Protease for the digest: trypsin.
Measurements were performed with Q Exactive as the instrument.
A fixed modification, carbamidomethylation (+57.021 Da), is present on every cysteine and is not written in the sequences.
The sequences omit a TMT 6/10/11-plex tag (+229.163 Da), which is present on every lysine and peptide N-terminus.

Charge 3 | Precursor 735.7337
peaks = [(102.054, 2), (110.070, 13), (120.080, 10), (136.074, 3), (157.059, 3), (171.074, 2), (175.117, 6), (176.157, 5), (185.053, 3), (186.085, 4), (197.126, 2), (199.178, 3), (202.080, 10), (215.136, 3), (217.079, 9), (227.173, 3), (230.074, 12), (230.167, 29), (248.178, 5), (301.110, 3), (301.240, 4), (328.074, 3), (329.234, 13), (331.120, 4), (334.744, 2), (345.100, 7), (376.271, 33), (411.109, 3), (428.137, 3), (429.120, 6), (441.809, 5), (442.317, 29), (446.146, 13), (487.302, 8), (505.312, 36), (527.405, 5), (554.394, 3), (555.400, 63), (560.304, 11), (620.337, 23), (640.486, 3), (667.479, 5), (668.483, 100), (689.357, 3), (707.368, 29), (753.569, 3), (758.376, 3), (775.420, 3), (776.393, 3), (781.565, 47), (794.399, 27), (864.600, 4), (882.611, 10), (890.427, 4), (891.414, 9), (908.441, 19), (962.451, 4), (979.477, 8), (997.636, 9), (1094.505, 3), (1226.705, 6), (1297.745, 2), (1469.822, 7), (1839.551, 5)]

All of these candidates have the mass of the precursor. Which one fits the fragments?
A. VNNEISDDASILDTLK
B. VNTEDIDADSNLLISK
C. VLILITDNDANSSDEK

(C)
Looking at matched b and y ions, we get 2 for A, 2 for B and 17 for C.

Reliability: 99%
Peak labels:
* 668.483 = b_4
* 555.400 = b_3
* 781.565 = b_5
* 505.312 = y_2
* 376.271 = y_1
* 230.167 = whole tag
* 442.317 = b_2
* 707.368 = y_4
* 794.399 = y_5
* 620.337 = y_3
* 908.441 = y_6
* 446.146 = TDND internal
* 329.234 = b_1
* 230.074 = DN internal
* 202.080 = NS internal
* 882.611 = b_6
* 891.414 = y_6-NH3
* 217.079 = TD internal
* 997.636 = b_7
* 487.302 = y_2-H2O
* 979.477 = y_7
* 345.100 = DND internal
* 1226.705 = b_9
* 527.405 = a_3
* 890.427 = y_6-H2O
* 864.600 = b_6-H2O
* 186.085 = AN internal
* 962.451 = y_7-NH3
* 331.120 = TDN internal
* 301.240 = a_1
* 753.569 = a_5
* 1094.505 = y_8
* 227.173 = LI internal
* 776.393 = y_5-H2O
* 199.178 = LI-CO internal
* 640.486 = a_4
* 215.136 = IT internal
* 301.110 = NDA internal
* 689.357 = y_4-H2O
* 197.126 = IT-H2O internal
* 102.054 = immonium E
* 1297.745 = b_10